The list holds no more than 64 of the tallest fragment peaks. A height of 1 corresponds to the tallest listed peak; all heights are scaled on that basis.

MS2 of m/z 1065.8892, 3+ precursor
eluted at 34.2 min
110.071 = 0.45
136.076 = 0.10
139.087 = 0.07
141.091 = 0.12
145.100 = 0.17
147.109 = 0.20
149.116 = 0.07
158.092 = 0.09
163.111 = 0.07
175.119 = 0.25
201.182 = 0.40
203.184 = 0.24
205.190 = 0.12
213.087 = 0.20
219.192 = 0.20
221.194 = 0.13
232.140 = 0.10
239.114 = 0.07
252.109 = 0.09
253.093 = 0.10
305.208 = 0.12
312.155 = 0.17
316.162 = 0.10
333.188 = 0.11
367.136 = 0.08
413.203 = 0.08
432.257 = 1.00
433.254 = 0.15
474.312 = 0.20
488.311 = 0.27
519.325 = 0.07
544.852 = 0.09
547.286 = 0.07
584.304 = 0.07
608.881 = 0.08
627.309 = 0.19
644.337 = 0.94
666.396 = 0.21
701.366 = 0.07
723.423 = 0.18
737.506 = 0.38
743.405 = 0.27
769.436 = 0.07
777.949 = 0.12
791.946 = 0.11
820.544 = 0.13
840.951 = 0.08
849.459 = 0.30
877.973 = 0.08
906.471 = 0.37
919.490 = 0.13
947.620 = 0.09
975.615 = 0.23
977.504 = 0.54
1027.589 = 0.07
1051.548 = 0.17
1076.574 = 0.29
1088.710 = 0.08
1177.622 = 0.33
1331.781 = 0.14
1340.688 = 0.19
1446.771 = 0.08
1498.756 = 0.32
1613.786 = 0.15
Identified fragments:
m/z 110.071: immonium H
m/z 136.076: immonium Y
m/z 158.092: y1-17
m/z 175.119: y1
m/z 213.087: internal-PD
m/z 232.140: y2
m/z 239.114: internal-TH
m/z 252.109: internal-NH
m/z 253.093: internal-HD
m/z 312.155: internal-VPD
m/z 316.162: y3-17
m/z 333.188: y3
m/z 367.136: internal-DNH
m/z 413.203: internal-PDVT
m/z 432.257: y4
m/z 488.311: b3^2
m/z 544.852: b4^2
m/z 547.286: y5
m/z 608.881: b5^2
m/z 627.309: y6-17
m/z 644.337: y6
m/z 666.396: b6^2
m/z 723.423: b7^2
m/z 737.506: b1
m/z 743.405: y7
m/z 791.946: b8^2
m/z 820.544: b2-18
m/z 840.951: b9-17^2
m/z 849.459: b9^2
m/z 877.973: b10^2
m/z 906.471: y8
m/z 919.490: b11-18^2
m/z 947.620: a3
m/z 975.615: b3
m/z 977.504: y9
m/z 1051.548: b13-18^2
m/z 1076.574: y10
m/z 1088.710: b4
m/z 1177.622: y11
m/z 1331.781: b6
m/z 1340.688: y12
m/z 1498.756: y14
m/z 1613.786: y15
Top candidate: (itraq8)-K(itraq8)THIQDNHDGTYTVAYVPDVTGR (prob. 99%)
Modified residues: an iTRAQ 8-plex tag on the N-terminus and an iTRAQ 8-plex tag on K1
Calculated monoisotopic mass: 3194.6570 Da
Matched intensity: 77%
Bonds covered: 21 of 22
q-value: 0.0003
Observed mass: 3194.646 Da

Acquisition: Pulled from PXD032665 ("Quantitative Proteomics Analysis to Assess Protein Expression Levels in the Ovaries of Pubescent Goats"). This sample is of Capra hircus origin. Experimental condition: strain: Anhui white goat; material: ovary; itraq mix: prepubertal and pubertal ovaries. The peptides result from digestion with trypsin. Analysis was carried out on Q Exactive HF.